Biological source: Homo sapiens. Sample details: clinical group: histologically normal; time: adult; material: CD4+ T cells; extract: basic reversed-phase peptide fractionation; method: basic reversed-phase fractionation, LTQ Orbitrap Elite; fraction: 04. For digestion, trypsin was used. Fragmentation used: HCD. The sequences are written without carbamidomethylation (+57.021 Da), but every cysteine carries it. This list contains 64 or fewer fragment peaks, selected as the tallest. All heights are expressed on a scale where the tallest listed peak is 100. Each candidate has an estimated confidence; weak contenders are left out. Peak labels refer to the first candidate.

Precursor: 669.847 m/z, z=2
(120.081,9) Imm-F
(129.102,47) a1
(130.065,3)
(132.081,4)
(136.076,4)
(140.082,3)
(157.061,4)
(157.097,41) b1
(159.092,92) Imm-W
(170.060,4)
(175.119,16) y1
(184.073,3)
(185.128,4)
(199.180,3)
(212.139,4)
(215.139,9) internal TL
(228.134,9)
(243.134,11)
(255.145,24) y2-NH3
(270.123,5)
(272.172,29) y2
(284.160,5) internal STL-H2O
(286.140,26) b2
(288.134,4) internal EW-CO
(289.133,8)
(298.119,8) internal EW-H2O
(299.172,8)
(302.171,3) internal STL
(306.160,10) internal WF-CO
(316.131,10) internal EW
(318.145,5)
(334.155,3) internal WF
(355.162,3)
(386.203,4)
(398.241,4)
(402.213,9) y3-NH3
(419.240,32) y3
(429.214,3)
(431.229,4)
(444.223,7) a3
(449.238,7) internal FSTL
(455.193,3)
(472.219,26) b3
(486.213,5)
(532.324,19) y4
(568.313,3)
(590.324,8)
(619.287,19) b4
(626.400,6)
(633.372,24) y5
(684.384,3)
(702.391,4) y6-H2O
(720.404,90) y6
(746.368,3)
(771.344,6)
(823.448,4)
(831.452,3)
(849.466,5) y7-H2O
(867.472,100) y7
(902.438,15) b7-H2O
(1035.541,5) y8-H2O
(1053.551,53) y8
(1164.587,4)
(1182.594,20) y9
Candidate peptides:
1. [+43.0058]-LEWFSTLFPR, probability 99%
Calculated monoisotopic mass: 1337.6768 Da; Matched intensity: 84%; Source protein: Pre-mRNA-splicing factor 38B (PRPF38B, Q5VTL8); Protein positions: 211-220; Species: Homo sapiens; Neutral mass: 1337.679 Da